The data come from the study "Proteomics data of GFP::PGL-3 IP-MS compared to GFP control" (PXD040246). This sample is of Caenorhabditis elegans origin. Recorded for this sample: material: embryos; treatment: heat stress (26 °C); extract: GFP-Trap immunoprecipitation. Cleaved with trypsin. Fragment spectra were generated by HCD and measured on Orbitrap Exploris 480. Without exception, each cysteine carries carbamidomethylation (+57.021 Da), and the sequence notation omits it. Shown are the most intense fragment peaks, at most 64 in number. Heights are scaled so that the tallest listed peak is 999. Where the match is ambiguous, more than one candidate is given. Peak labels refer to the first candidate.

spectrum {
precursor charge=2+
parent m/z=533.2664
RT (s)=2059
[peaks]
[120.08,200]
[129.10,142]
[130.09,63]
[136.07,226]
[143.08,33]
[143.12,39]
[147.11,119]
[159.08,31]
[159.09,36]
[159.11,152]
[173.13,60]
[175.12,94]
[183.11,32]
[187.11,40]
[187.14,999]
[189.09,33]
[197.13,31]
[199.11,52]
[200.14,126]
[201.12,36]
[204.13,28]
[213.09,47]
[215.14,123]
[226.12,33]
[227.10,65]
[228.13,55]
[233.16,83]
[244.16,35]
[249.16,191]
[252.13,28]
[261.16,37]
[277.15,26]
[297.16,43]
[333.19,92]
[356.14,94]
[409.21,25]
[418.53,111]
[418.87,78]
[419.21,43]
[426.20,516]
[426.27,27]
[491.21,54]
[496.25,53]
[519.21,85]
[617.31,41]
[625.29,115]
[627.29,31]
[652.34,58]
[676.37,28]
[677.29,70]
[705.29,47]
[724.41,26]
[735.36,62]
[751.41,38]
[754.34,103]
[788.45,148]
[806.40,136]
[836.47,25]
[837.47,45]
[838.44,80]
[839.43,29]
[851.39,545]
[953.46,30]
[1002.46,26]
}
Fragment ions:
147.11  y1 +K
333.19  y2 +W
496.25  y3 +Y
625.29  y4 +E
754.34  y5 +E
851.39  y6 +P
426.20  y6++
215.14  b2 +TI
129.10  y1-H2O
130.09  y1-NH3
197.13  b2-H2O
187.14  a2
199.11  internal PE-CO
227.10  internal PE
356.14  internal PEE
519.21  internal PEEY
705.29  internal PEEYW
136.07  immonium Y
159.09  immonium W
Candidate: TIPEEYWK
Probability: 0.99
Mods: none
Formula: C51H72N10O15
Calculated mass: 1064.5179 Da
Mass error: +0.4 ppm
Intensity explained: 57%
Source protein: Nuclear pore complex protein Nup85 (npp-2, Q22078)
Position in protein: 156-163
Protein's organism: Caenorhabditis elegans
Observed mass: 1064.518 Da